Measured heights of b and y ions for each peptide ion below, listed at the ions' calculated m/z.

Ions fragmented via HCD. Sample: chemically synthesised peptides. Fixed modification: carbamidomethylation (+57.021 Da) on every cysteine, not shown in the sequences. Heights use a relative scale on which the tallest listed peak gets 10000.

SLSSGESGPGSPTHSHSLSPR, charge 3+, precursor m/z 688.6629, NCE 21
201.1234 3401 [b2];
288.1554 1100 [b3];
432.2089 300 [b5];
460.7385 200 [y8²⁺];
559.3198 200 [y5];
559.7887 1400 [y10²⁺];
561.2515 800 [b6];
603.3047 700 [y11²⁺];
648.2835 600 [b7];
680.3419 4800 [y13²⁺];
705.3050 400 [b8];
708.8525 4199 [y14²⁺];
752.3686 6299 [y15²⁺];
816.8899 1600 [y16²⁺];
845.4006 3501 [y17²⁺];
888.9166 2700 [y18²⁺];
932.4326 10000 [y19²⁺];
946.4113 300 [b11]

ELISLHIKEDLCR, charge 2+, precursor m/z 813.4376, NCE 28
175.1190 2500 [y1];
243.1339 5000 [b2];
448.2337 5000 [y3];
535.7742 5000 [y8²⁺];
635.8323 5000 [y10²⁺];
692.3743 2500 [y11²⁺];
693.3930 5000 [b6];
806.4771 2500 [b7];
820.3982 10000 [y6];
933.4822 7500 [y7];
1070.5411 10000 [y8];
1270.6572 5000 [y10]

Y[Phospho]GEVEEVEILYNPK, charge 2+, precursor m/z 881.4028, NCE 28
147.1128 800 [y1];
244.1656 3000 [y2];
301.0584 8101 [b2];
358.2085 1200 [y3];
430.1010 4700 [b3];
521.2719 3000 [y4];
529.1694 1100 [b4];
634.3559 3999 [y5];
658.2120 1000 [b5];
747.4399 1400 [y6];
787.2546 900 [b6];
876.4825 4299 [y7];
975.5510 3501 [y8];
1104.5935 4900 [y9];
1233.6361 10000 [y10];
1332.7046 3201 [y11]

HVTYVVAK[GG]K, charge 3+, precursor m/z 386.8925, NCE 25
147.1128 1000 [y1];
237.1346 3899 [b2];
280.1818 500 [y4²⁺];
338.1823 1600 [b3];
389.2507 1400 [y2];
460.2878 5098 [y3];
501.2456 10000 [b4];
559.3562 5200 [y4];
600.3140 8398 [b5];
770.4196 600 [b7]

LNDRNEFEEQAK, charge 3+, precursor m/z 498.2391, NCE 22
147.1128 200 [y1];
218.1499 200 [y2];
228.1343 1000 [b2];
302.6505 100 [y5²⁺];
307.1562 200 [b5²⁺];
346.2085 300 [y3];
371.6776 1300 [b6²⁺];
376.1847 1000 [y6²⁺];
445.2118 800 [b7²⁺];
475.2511 1801 [y4];
509.7331 500 [b8²⁺];
574.2543 100 [b9²⁺];
575.7780 700 [y9²⁺];
604.2937 4399 [y5];
613.3052 300 [b5];
633.2914 6401 [y10²⁺];
638.2836 200 [b10²⁺];
673.8022 300 [b11²⁺];
690.3129 10000 [y11²⁺];
742.3478 1300 [b6];
751.3621 1801 [y6];
889.4163 200 [b7]

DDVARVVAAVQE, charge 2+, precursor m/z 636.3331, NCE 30
148.0604 1000 [y1];
231.0612 400 [b2];
276.1190 3999 [y2];
330.1296 200 [b3];
375.1874 800 [y3];
378.2060 200 [b7²⁺];
413.7245 1200 [b8²⁺];
446.2245 300 [y4];
449.2431 1600 [b9²⁺];
498.7773 200 [b10²⁺];
517.2617 300 [y5];
557.2678 300 [b5];
656.3362 700 [b6];
755.4046 2400 [b7];
826.4418 3501 [b8];
897.4789 10000 [b9];
942.5367 300 [y9];
996.5472 8701 [b10];
1124.6058 1000 [b11]

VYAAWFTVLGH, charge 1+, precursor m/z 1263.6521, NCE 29
156.0768 3701 [y1];
213.0982 4500 [y2];
263.1390 1200 [b2];
326.1823 7202 [y3];
334.1761 2600 [b3];
405.2133 4700 [b4];
425.2507 6001 [y4];
526.2984 10000 [y5];
591.2925 5400 [b5];
673.3668 6602 [y6];
738.3610 5000 [b6];
839.4086 6001 [b7];
859.4461 4299 [y7];
930.4832 1899 [y8];
938.4771 4399 [b8];
1001.5203 1300 [y9];
1051.5612 2300 [b9];
1108.5826 2400 [b10]

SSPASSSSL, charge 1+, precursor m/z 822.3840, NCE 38
132.1019 1190 [y1];
175.0713 6665 [b2];
219.1339 4761 [y2];
272.1241 2620 [b3];
306.1660 1666 [y3];
343.1612 10000 [b4];
393.1980 476 [y4];
430.1932 2856 [b5];
480.2300 714 [y5];
517.2253 952 [b6];
551.2672 238 [y6];
648.3199 4524 [y7]

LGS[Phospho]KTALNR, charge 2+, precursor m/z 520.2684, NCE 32
171.1128 500 [b2];
175.1190 1300 [y1];
289.1619 800 [y2];
338.1112 300 [b3];
351.7165 1300 [y6²⁺];
402.2459 1200 [y3];
435.2157 200 [y7²⁺];
466.2061 100 [b4];
473.2831 4700 [y4];
574.3307 10000 [y5];
702.4257 1600 [y6]

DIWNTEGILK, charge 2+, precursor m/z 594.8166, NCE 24
147.1128 600 [y1];
229.1183 2800 [b2];
260.1969 900 [y2];
373.2809 100 [y3];
415.1976 900 [b3];
430.3024 600 [y4];
480.7611 6602 [y8²⁺];
529.2405 200 [b4];
537.3031 300 [y9²⁺];
559.3450 900 [y5];
630.2882 300 [b5];
660.3926 2200 [y6];
774.4356 5200 [y7];
929.4363 300 [b8];
960.5149 10000 [y8];
1042.5204 100 [b9]

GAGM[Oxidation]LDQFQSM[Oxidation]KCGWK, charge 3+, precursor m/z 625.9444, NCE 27
129.0659 1500 [b2];
147.1128 900 [y1];
186.0873 1400 [b3];
333.1227 1400 [b4];
333.1921 200 [y2];
390.2136 400 [y3];
446.2068 300 [b5];
456.7069 600 [y7²⁺];
520.7363 300 [y8²⁺];
550.2442 900 [y4];
561.2337 200 [b6];
594.2704 1000 [y9²⁺];
658.2997 1500 [y10²⁺];
678.3392 400 [y5];
689.2923 200 [b7];
715.8132 6802 [y11²⁺];
772.3552 10000 [y12²⁺];
825.3746 300 [y6];
845.8729 1200 [y13²⁺];
865.3602 300 [b15²⁺];
874.3837 5298 [y14²⁺];
912.4066 1000 [y7];
1040.4652 500 [y8];
1187.5336 300 [y9]

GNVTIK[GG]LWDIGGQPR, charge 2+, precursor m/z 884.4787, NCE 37
172.0717 5098 [b2];
175.1190 2300 [y1];
271.1401 3401 [b3];
272.1717 2300 [y2];
372.1878 2200 [b4];
400.2303 500 [y3];
514.2732 4299 [y5];
627.3573 10000 [y6];
742.3842 3799 [y7];
928.4636 7402 [y8];
1041.5476 6499 [y9];
1283.6855 5000 [y10];
1396.7695 1500 [y11];
1497.8173 1400 [y12]

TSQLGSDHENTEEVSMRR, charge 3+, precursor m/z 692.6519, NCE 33
175.1190 1100 [y1];
189.0870 700 [b2];
317.1456 800 [b3];
324.6841 300 [y5²⁺];
389.2054 200 [y6²⁺];
561.2720 500 [y9²⁺];
625.7933 300 [y10²⁺];
694.3228 6099 [y11²⁺];
751.8362 700 [y12²⁺];
764.3315 5200 [b14²⁺];
795.3523 1000 [y13²⁺];
823.8630 10000 [y14²⁺];
880.4050 6201 [y15²⁺];
944.4343 1300 [y16²⁺];
987.9503 200 [y17²⁺]

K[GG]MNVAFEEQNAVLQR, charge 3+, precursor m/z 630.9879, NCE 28
175.1190 2000 [y1];
303.1775 2500 [y2];
329.6707 600 [b5²⁺];
374.1856 800 [b2];
414.7379 500 [y7²⁺];
416.2616 8799 [y3];
467.7262 700 [b7²⁺];
488.2286 1300 [b3];
515.3300 7700 [y4];
532.2475 1000 [b8²⁺];
586.3671 6001 [y5];
587.2970 4099 [b4];
596.2768 500 [b9²⁺];
653.2982 600 [b10²⁺];
658.3341 8198 [b5];
688.8168 2100 [b11²⁺];
700.4100 10000 [y6];
738.3510 400 [b12²⁺];
805.4025 4800 [b6];
828.4686 4500 [y7];
934.4451 4199 [b7];
957.5112 3201 [y8];
1063.4877 1899 [b8];
1086.5538 1200 [y9];
1191.5463 500 [b9]